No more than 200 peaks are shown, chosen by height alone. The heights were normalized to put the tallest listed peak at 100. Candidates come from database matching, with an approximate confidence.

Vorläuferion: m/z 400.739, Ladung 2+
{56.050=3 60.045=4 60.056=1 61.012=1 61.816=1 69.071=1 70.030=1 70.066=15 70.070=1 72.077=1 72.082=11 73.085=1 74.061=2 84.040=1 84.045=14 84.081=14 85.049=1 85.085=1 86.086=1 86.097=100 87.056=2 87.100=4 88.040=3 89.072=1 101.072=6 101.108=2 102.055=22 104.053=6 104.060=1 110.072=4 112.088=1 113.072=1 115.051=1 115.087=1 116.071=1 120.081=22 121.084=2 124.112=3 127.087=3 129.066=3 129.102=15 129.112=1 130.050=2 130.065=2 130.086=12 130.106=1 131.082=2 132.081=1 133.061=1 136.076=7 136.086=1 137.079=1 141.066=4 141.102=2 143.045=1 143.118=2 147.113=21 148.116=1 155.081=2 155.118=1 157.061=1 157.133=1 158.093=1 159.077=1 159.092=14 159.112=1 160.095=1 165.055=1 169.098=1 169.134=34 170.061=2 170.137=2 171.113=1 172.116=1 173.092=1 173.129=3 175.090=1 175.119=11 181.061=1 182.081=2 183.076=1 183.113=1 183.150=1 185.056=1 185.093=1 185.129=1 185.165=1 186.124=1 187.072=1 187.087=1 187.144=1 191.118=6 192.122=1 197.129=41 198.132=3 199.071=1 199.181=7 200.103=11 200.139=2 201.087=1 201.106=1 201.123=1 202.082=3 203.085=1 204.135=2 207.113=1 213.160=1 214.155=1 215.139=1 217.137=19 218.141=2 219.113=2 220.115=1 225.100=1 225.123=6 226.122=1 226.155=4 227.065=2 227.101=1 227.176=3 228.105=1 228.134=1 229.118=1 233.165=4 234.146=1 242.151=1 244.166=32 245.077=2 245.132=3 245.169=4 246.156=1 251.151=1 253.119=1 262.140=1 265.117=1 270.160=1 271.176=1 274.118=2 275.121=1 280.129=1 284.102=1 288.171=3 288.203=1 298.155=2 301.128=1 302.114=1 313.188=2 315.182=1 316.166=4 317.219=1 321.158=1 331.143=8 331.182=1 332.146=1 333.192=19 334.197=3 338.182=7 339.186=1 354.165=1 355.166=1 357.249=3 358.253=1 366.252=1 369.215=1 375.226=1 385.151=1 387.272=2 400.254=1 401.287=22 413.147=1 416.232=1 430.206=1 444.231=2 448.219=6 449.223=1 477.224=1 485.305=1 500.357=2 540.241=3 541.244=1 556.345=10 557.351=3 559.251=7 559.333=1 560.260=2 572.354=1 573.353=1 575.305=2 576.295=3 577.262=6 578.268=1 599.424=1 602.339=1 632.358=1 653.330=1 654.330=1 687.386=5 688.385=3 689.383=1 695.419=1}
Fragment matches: 147.11 y1 +K | 244.17 y2 +P | 357.25 y3 +I | 485.31 y4 +Q | 556.35 y5 +A | 687.39 y6 +M | 245.13 b2 +LM | 316.17 b3 +A | 444.23 b4 +Q | 129.10 y1-H2O | 130.09 y1-NH3 | 226.16 y2-H2O | 270.16 y5-NH3^2 | 298.16 b3-H2O | 217.14 a2 | 288.17 a3 | 416.23 a4 | 313.19 int. AQI | 331.14 int. MAQ | 70.07 imm. P | 84.05 imm. Q-NH3 | 84.08 imm. K-NH3 | 86.10 imm. L/I | 101.07 imm. Q | 101.11 imm. K | 104.05 imm. M | 85.05 imm. Q-NH3 isotope | 85.09 imm. K-NH3 isotope | 87.10 imm. L/I isotope | 148.12 y1 isotope | 218.14 a2 isotope | 245.17 y2 isotope | 332.15 int. MAQ isotope | 358.25 y3 isotope | 557.35 y5 isotope | 688.39 y6 isotope | 689.38 y6 2nd isotope
Suggested sequence: LMAQIPK 99%
PTMs: none
Molecular formula: C36H65N9O9S
Monoisotopic mass: 799.4626 Da
Intensity explained: 43%
Bonds covered: 6 of 6
Precursor neutral mass: 799.463 Da
Stretches of unproven order: none

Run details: Peptides were generated by digestion with trypsin. Ion dissociation was performed by HCD.